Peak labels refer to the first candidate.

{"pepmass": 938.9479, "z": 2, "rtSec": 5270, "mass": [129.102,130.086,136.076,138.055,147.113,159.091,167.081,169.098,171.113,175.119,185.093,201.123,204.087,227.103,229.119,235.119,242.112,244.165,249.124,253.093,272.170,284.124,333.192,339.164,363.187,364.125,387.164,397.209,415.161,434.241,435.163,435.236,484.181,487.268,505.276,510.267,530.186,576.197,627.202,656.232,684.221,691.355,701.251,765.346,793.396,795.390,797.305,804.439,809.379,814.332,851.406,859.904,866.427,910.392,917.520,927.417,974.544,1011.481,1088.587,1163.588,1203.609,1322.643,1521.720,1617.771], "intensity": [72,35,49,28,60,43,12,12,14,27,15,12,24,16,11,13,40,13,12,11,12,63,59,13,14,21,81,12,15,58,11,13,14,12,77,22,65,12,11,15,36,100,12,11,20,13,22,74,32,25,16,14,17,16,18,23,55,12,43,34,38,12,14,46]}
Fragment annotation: 691.355 y(5) | 505.276 y(4) | 804.439 y(6) | 129.102 y(1)-H2O | 530.186 int(PN[Ammonia-loss]GYD) | 147.113 y(1) | 333.192 y(2) | 434.241 y(3) | 974.544 y(8) | 136.076 imm(Y) | 1617.771 y(14) | 159.091 imm(W) | 1088.587 y(9) | 242.112 b(3)-H2O | 1203.609 y(10) | 130.086 y(1)-NH3 | 809.379 y(14)++ | 917.520 y(7) | 415.161 int(PN[Ammonia-loss]GY) | 859.904 y(15)++ | 171.113 int(GI) | 339.164 b(4)-H2O | 487.268 y(4)-H2O
Putative peptide: ASTPN[Ammonia-loss]GYDNGIIWATWK, 0.70
Precursor neutral mass: 1875.881 Da

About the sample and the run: The sample originates from Homo sapiens. Recorded for this sample: material: wound fluid; clinical group: fingertip amputation wound; treatment: silicone finger cap. Protease: trypsin. Mass spectrometer: Q Exactive HF.